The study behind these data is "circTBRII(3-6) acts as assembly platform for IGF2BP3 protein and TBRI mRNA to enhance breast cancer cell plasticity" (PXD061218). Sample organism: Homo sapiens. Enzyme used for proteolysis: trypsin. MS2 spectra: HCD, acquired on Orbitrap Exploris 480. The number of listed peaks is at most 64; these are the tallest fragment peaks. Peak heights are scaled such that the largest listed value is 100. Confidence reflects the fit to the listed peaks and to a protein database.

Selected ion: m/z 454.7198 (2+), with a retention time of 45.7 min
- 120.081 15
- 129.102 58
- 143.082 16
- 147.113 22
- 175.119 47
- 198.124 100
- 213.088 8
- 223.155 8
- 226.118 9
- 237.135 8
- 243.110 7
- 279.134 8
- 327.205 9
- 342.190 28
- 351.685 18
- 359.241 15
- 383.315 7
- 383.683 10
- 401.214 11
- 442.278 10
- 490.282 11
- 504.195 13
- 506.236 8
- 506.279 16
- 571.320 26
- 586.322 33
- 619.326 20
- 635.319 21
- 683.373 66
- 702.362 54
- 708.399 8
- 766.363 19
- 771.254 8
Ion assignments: 175.119 is y1, 359.241 is y3, 490.282 is y4, 619.326 is y5, 766.363 is y6, 383.683 is y6 2+, 143.082 is b2, 237.135 is y4-NH3 2+, 702.362 is y6-CH4SO, 351.685 is y6-CH4SO 2+, 226.118 is b3-CH4SO
Best match: AAM[Oxidation]EMALR (0.55) / AAMEM[Oxidation]ALR (0.45)
These differ only in where the modification sits.
Species: Homo sapiens
Neutral mass: 907.425 Da